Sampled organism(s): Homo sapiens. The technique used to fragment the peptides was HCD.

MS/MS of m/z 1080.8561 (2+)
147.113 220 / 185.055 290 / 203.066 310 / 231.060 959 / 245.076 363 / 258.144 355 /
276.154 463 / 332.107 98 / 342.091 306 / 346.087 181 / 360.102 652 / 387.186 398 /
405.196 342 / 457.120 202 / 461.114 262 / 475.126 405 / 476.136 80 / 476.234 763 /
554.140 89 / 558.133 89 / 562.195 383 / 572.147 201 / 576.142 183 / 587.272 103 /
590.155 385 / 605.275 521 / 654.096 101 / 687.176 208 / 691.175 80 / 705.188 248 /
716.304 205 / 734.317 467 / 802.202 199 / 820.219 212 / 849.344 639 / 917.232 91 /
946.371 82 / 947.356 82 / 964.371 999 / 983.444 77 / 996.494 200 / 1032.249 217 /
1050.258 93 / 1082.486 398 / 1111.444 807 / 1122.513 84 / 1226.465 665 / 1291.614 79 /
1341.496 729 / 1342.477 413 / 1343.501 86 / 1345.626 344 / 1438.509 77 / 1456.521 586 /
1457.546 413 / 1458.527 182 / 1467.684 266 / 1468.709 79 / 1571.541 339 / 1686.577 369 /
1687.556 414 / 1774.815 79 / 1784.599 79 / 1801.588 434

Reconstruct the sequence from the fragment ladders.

Precursor at m/z 1080.8561 and 2+, hence neutral mass 2159.698 Da.

The y series is read from the C-terminus and starts from water plus a proton (19.018):
y1 147.113: +128.095 = K
y2 276.154: +129.041 = E
y3 405.196: +129.042 = E
y4 476.234: +71.038 = A
y5 605.275: +129.041 = E
y6 734.317: +129.042 = E
y7 849.344: +115.027 = D
y8 964.371: +115.027 = D
y9 1111.444: +147.073 = F
y10 1226.465: +115.021 = D
y11 1341.496: +115.031 = D
y12 1456.521: +115.025 = D
y13 1571.541: +115.020 = D
y14 1686.577: +115.036 = D
y15 1801.588: +115.011 = D
Taking the last y ion from MH+ leaves 359.12 = residues not identified by this step

b ladder, starting at 1.007 for a proton, read from the N-terminus:
b2 231.060: +230.053 = a gap consistent with D + D
b3 360.102: +129.042 = E
b4 475.126: +115.024 = D
b5 590.155: +115.029 = D
b6 705.188: +115.033 = D
b(n) 1050.258: +345.070 = residues not identified by this step

From these steps alone: {230.053}EDDDDDDFDDEEAEEK.

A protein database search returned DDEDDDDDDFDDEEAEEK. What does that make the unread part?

230.053 = DD (calculated 230.054)
Peptide mass: 2159.693 Da (calculated).

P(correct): 0.99
Fragment annotation:
m/z 964.371: y8
m/z 231.060: b2
m/z 1111.444: y9
m/z 476.234: y4
m/z 1341.496: y11
m/z 1226.465: y10
m/z 360.102: b3
m/z 849.344: y7
m/z 1456.521: y12
m/z 605.275: y5
m/z 734.317: y6
m/z 276.154: y2
m/z 1801.588: y15
m/z 475.126: b4
m/z 387.186: y3-H2O
m/z 590.155: b5
m/z 1686.577: y14
m/z 245.076: int(DE)
m/z 258.144: y2-H2O
m/z 405.196: y3
m/z 1571.541: y13
m/z 203.066: a2
m/z 342.091: b3-H2O
m/z 461.114: int(DDDD)
m/z 705.188: b6
m/z 147.113: y1
m/z 1032.249: b9-H2O
m/z 687.176: b6-H2O
m/z 716.304: y6-H2O
m/z 457.120: b4-H2O
m/z 572.147: b5-H2O
m/z 802.202: b7-H2O
m/z 346.087: int(DDD)
m/z 587.272: y5-H2O
m/z 332.107: a3
m/z 1050.258: b9
m/z 917.232: b8-H2O
m/z 946.371: y8-H2O
m/z 1438.509: y12-H2O